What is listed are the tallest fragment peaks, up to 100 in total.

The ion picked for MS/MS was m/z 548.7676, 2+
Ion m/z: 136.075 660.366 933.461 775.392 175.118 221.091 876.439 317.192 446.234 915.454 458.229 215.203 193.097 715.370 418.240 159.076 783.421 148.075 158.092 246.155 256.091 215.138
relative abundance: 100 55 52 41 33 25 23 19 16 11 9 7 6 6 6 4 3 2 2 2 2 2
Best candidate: YGTDLTEAAR
Estimated confidence: 0.99
Molecular formula: C46H73N13O18
Monoisotopic mass: 1095.5197 Da
Explained intensity: 94%
Annotation: imm Y (136.075), y1-NH3+ (158.092), GT internal (159.076), y1+ (175.118), a2+ (193.097), LT internal (215.138), b2+ (221.091), y2+ (246.155), y3+ (317.192), y4+ (446.234), y9-H2O++ (458.229), y6+ (660.366), y7+ (775.392), y8+ (876.439), y9-H2O+ (915.454), y9+ (933.461)

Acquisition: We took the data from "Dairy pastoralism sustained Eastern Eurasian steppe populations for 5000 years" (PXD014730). Ancient dental calculus from individuals at archaeological sites in the Eastern Eurasian steppe was analysed by shotgun proteomics to detect dietary milk proteins. The aim was to date the onset of ruminant and horse dairying across about 5000 years. Sample details: organism: Homo sapiens (ancient); material: dental calculus; extract: demineralized, SP3 protein extraction. The enzyme used for digestion was trypsin. Instrument used: Q Exactive.